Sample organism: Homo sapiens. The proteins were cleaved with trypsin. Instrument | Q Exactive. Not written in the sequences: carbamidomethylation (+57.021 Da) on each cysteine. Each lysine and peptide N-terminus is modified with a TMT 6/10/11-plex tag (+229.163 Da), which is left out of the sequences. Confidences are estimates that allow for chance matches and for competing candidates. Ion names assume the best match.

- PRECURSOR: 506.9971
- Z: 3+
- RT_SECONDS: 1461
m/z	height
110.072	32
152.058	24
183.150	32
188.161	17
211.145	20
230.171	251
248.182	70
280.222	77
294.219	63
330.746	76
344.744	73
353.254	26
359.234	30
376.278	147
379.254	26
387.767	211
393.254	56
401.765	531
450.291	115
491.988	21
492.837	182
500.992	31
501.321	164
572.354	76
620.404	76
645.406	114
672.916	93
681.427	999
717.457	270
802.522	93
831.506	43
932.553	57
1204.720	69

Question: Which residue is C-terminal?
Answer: Lysine, symbol K.

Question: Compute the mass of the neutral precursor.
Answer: Evaluating 3 × (m/z − 1.00728) gives 1517.969 Da.

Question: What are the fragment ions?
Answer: 183.15 [int. PL-CO], 211.15 [int. PL], 230.17 [intact tag], 294.22 [b1++], 344.74 [b2++], 359.23 [y4++], 376.28 [y1+], 393.25 [b3-NH3++], 401.77 [b3++], 450.29 [b4++], 500.99 [precursor-H2O+++], 501.32 [precursor-NH3+++], 572.35 [b6++], 620.40 [y3+], 717.46 [y4+], 802.52 [b3+], 831.51 [y5+], 932.55 [y6+]

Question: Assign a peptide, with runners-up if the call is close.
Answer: KTNPLMK
Estimated probability: 98%
Other contenders: none in contention

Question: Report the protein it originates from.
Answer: Cytochrome b (MT-CYB, P00156), residues 6 to 12.

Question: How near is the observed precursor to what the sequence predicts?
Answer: Referenced to the computed m/z of 506.9930, the error is +8.1 ppm.